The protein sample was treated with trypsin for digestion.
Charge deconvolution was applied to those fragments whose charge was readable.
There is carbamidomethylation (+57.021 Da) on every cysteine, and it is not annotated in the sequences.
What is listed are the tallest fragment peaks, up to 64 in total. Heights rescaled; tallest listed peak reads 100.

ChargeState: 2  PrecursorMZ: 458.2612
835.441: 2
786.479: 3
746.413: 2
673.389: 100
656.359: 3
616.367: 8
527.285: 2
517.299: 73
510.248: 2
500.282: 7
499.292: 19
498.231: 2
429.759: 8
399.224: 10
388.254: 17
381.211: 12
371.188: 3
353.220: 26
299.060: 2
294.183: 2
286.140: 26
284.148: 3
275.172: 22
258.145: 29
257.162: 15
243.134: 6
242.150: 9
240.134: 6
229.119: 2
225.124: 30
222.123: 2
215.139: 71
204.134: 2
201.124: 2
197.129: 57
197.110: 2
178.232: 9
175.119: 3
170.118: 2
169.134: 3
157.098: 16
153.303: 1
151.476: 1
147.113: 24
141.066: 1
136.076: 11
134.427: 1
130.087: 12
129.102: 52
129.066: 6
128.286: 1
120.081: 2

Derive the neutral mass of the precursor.
914.508 Da = 2 × (m/z − 1.00728).

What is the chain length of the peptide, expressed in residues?
8 residues.

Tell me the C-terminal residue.
That is lysine (K).

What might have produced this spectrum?
ELGVEIQK - confident, 99%

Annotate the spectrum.
ion	m/z
y(6)	673.389
y(4)	517.299
a(2)	215.139
y(1)-H2O	129.102
b(2)-H2O	225.124
y(2)-NH3	258.145
internal GVE	286.140
y(1)	147.113
y(2)	275.172
y(4)-H2O	499.292
y(3)	388.254
internal GV	157.098
y(2)-H2O	257.162
y(1)-NH3	130.087
b(4)-H2O	381.211
b(4)	399.224
internal IQ	242.150
y(5)	616.367
b(2)	243.134
y(6)-NH3	656.359
y(7)	786.479
internal VE	229.119
internal VE-CO	201.124

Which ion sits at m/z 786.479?
That peak, m/z 786.479, is y(7): the last 7 residues (LGVEIQK), charge 1+.